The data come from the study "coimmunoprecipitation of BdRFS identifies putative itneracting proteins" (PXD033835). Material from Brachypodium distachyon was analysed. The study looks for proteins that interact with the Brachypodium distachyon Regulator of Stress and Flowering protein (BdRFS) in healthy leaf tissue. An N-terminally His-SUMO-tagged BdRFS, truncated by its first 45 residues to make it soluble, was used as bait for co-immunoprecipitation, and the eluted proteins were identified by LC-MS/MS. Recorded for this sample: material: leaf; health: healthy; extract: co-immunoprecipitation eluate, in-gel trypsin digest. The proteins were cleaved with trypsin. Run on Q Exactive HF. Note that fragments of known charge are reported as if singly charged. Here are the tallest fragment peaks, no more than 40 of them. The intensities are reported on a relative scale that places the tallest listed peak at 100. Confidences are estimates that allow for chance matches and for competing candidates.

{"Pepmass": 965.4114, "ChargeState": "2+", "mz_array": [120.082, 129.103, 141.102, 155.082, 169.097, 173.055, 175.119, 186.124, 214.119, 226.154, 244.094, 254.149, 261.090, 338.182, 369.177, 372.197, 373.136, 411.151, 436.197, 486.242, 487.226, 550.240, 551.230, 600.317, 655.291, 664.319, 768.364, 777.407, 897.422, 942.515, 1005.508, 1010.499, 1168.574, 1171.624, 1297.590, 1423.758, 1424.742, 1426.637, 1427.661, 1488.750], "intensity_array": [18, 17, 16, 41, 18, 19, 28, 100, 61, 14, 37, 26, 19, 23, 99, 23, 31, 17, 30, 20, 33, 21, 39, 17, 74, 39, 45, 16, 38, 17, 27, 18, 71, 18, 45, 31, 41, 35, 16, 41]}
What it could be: {"DGAEMEEGTLEIGMEYR": "high"}
Theoretical neutral mass: 1928.8132 Da
Mass error: -2.6 ppm
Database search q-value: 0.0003
Protein match: Vacuolar proton pump subunit B (LOC100845199, I1HYT9)
Position in protein: 6-22
Taxon: Brachypodium distachyon
Observed mass: 1928.808 Da
Residues whose order the peaks leave open: D1-G2, G8-T9, G13-E15
Labelled peaks: [(173.055, "b2"), (175.119, "y1"), (244.094, "b3"), (338.182, "y2"), (373.136, "b4"), (655.291, "y5"), (768.364, "y6"), (897.422, "y7"), (1010.499, "y8"), (1168.574, "y10"), (1297.590, "y11"), (1426.637, "y12")]